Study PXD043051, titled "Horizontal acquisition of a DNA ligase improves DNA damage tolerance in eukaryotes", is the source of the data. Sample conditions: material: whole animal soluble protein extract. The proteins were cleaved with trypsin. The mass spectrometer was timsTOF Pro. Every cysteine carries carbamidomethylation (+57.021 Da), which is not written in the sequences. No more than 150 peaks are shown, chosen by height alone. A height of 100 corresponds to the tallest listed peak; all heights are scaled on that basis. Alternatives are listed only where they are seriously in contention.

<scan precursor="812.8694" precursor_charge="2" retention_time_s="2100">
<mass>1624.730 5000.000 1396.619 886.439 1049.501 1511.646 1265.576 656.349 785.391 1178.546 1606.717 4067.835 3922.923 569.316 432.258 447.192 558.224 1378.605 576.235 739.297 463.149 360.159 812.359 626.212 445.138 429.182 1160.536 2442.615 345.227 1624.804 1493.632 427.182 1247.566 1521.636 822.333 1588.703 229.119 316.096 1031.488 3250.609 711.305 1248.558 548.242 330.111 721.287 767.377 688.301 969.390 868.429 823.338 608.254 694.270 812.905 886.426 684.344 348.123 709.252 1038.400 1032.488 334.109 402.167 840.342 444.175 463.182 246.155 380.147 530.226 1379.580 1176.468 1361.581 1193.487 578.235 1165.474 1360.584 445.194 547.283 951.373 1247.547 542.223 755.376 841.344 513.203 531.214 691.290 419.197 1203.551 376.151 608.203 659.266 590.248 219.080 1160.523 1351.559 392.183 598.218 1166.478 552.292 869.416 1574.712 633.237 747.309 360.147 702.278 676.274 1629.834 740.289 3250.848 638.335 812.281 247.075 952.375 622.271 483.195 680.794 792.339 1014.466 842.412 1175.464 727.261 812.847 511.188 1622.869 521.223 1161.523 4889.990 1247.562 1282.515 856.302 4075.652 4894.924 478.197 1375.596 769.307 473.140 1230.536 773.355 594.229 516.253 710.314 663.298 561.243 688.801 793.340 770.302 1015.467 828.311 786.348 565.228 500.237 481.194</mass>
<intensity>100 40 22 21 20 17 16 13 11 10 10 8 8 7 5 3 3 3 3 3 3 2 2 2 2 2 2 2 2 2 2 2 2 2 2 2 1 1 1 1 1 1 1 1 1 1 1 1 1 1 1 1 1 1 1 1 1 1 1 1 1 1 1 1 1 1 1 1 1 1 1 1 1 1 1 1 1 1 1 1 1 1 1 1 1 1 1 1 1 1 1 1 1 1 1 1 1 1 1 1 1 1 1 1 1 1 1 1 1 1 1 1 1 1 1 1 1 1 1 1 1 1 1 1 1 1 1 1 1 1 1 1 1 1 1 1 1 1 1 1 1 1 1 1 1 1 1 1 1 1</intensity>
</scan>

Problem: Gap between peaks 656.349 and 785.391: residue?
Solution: Difference 129.042, in line with glutamate (E) (residue mass 129.043).

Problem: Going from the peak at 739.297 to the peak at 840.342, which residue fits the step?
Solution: The gap comes to 101.045. The residue that fits is threonine (T), residue mass 101.048.

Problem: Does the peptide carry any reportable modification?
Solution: No reportable modification.

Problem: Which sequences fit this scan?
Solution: IDMSEYTESHSVAR 99%

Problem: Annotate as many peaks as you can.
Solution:
- int(MS), 219.080
- b2, 229.119
- y2, 246.155
- int(DM), 247.075
- int(DMS-H2O), 316.096
- int(MSE-H2O), 330.111
- int(DMS), 334.109
- y3, 345.227
- int(MSE), 348.123
- b3, 360.159
- int(SEY), 380.147
- a4, 419.197
- b4-H2O, 429.182
- y4, 432.258
- b4, 447.192
- int(DMSE), 463.149
- int(SEYT), 481.194
- int(MSEY), 511.188
- y9-H2O^2, 516.253
- a5, 548.242
- y5-NH3, 552.292
- b5-H2O, 558.224
- y5, 569.316
- b5, 576.235
- y6-H2O, 638.335
- y6, 656.349
- a6, 711.305
- b6-H2O, 721.287
- b6, 739.297
- y7-H2O, 767.377
- y7, 785.391
- b7-H2O, 822.333
- b7-H2O iso1, 823.338
- b7, 840.342
- b7 iso1, 841.344
- y8-H2O, 868.429
- y8-NH3, 869.416
- y8, 886.439
- b8-H2O, 951.373
- b8-H2O iso1, 952.375
- b8, 969.390
- y9-H2O, 1031.488
- y9-H2O iso1, 1032.488
- y9, 1049.501
- y10-H2O, 1160.536
- b10-H2O, 1175.464
- y10, 1178.546
- b10, 1193.487
- y11-H2O, 1247.566
- y11-NH3, 1248.558
- y11, 1265.576
- b12-H2O, 1361.581
- y12-H2O, 1378.605
- b12, 1379.580
- y12, 1396.619
- y13-H2O, 1493.632
- y13, 1511.646
- prec, 1624.730

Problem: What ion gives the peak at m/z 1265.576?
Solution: You are looking at y11 at m/z 1265.576, which corresponds to the last 11 residues (SEYTESHSVAR), charge 1+.

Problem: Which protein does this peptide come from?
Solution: Clp R domain-containing protein (EDS130_LOCUS41518, A0A815RTB3, Adineta ricciae), residues 967 to 980; number of other genes with the same peptide: 7.

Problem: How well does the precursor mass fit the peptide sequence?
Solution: The computed m/z is 812.8672; the error is therefore +2.7 ppm.